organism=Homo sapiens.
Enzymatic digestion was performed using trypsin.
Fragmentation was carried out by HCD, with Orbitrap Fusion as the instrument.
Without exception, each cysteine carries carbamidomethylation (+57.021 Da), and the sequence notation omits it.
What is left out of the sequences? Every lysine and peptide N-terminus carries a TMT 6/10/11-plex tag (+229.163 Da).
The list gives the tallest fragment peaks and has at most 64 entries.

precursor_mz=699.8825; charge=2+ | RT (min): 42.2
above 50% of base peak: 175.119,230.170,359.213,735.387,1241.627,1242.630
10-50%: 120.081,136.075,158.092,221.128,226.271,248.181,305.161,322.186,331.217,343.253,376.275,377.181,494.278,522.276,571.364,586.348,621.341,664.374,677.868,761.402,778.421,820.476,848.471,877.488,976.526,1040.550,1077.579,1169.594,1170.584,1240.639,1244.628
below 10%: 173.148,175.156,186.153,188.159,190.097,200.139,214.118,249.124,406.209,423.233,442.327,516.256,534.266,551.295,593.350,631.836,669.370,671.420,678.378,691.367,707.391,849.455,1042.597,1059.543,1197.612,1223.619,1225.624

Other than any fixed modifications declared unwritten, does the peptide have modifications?
No.

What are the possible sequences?
EYVNIQTFR (confident, 99%)

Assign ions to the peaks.
y1 = 175.12; y2 = 322.19; y3 = 423.23; y4 = 551.30; y5 = 664.37; y6 = 778.42; y7 = 877.49; y8 = 1040.55; b1 = 359.21; b2 = 522.28; b3 = 621.34; b4 = 735.39; b5 = 848.47; b6 = 976.53; b7 = 1077.58; y1-NH3 = 158.09; y2-NH3 = 305.16; y3-NH3 = 406.21; y4-NH3 = 534.27; y6-NH3 = 761.40; a1 = 331.22; a2 = 494.28; a3 = 593.35; a4 = 707.39; a5 = 820.48; prec-NH3^2 = 691.37; VN internal = 214.12; TF-CO internal = 221.13; TF internal = 249.12; YVN internal = 377.18; imm F = 120.08; imm Y = 136.08; tag ion = 230.17

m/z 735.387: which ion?
That's b4 at m/z 735.387, in other words the first 4 residues (EYVN), charge 1+.

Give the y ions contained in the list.
y1, y2, y3, y4, y5, y6, y7 and y8.

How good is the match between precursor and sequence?
Since the calculated m/z is 699.8826, the error works out to -0.1 ppm.

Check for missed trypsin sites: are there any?
Zero missed sites.